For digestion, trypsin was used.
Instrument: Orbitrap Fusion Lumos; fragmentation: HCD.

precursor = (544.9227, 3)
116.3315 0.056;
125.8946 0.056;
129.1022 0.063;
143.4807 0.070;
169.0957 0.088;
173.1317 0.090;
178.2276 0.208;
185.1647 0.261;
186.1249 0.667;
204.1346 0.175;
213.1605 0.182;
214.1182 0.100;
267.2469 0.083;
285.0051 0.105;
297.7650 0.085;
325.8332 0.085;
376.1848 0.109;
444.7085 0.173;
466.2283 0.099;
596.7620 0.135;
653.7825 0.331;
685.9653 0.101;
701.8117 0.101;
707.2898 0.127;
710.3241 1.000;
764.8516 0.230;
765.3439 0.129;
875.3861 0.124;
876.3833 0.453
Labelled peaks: y2 at 204.1346 | y4 at 376.1848 | y7 at 707.2898 | y11²⁺ at 596.7620 | y12²⁺ at 653.7825 | y13²⁺ at 710.3241 | b2 at 214.1182 | y1-H2O at 129.1022 | y13-NH3²⁺ at 701.8117 | a2 at 186.1249 | internal VL-CO at 185.1647 | internal VL at 213.1605
Match: NVLNNDQKDTDGDGK [0.90]
Mods: none | Formula: C64H105N21O29 | Theoretical neutral mass: 1631.7387 Da | Explained intensity: 59% | Backbone bonds with an ion: 6 of 14 | Precursor neutral mass: 1631.746 Da | Residues the ladder does not order: N1-V2, N5-K8, D9-D11, G12-D13, G14-K15